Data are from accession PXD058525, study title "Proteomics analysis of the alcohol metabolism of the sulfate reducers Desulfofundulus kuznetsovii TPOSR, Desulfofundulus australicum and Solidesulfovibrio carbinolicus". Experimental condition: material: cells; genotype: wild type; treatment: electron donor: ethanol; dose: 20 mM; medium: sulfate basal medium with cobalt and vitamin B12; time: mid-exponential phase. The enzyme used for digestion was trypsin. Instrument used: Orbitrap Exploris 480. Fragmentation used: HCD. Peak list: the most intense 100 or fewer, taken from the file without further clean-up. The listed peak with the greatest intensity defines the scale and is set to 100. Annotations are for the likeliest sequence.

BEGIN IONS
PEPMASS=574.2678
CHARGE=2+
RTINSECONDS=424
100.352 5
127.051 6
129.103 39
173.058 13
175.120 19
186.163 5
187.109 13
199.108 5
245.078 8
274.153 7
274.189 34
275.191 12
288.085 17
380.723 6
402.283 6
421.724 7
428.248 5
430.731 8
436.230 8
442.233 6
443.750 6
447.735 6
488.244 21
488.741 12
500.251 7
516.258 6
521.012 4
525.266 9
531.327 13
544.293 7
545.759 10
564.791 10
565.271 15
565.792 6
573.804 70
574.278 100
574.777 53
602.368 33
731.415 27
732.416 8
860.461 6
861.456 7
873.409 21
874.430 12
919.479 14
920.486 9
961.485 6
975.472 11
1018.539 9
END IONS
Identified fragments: y2 at 274.189, y5 at 602.368, y6 at 731.415, y8^2+ at 488.244, y1 at 175.120, b3 at 288.085, prec-H2O^2+ at 565.271, y4 at 531.327, b2 at 173.058, y2 isotope at 275.191, y8 at 975.472, y9^2+ at 545.759, y6 isotope at 732.416, y7^2+ at 430.731, int(DE) at 245.078, y7-H2O^2+ at 421.724, y3 at 402.283, y7 at 860.461
First choice: GDDEEAEKVR (0.99)
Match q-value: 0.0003
Source protein: Chaperone protein HtpG (htpG, A0A4P6HHB8)
Position in protein: 402-411
Specificity: one end was not made by the enzyme
Order not fixed by the main ion series: none